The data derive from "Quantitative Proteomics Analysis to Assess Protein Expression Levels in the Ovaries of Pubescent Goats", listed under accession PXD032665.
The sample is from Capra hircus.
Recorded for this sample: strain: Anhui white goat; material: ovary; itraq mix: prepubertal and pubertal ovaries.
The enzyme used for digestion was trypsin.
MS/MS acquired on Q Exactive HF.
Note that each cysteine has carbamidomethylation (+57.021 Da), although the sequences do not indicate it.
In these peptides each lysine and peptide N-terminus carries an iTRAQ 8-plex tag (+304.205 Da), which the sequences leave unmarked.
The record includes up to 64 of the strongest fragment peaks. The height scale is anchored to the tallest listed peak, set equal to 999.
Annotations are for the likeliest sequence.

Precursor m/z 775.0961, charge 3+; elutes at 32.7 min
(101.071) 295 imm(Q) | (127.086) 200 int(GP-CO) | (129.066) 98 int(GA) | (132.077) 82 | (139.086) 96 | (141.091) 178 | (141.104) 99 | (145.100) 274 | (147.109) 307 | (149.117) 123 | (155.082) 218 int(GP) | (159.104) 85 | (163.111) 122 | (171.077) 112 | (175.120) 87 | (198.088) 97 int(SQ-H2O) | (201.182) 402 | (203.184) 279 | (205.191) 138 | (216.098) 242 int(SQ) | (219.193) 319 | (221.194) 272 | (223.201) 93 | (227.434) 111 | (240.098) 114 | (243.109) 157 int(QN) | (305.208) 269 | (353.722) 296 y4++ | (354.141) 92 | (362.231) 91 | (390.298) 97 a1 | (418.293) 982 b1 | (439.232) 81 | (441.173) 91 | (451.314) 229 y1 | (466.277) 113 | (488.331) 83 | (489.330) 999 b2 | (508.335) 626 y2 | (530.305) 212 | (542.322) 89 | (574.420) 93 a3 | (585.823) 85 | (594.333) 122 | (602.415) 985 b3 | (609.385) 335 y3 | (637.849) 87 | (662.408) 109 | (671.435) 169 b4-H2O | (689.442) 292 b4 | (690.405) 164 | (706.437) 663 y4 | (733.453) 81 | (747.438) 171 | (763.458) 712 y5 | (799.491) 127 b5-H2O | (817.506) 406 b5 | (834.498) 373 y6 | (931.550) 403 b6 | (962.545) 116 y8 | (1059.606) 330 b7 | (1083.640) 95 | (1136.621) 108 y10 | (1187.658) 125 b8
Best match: LALSQNQQSSGAAGPTGK, probability 0.99
Chemical formula: C84[13C]14H167N29[15N]2O33
Theoretical neutral mass: 2322.2753 Da
Error: -3.8 ppm
Bonds covered: 15 of 17
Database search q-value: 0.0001
Neutral mass: 2322.266 Da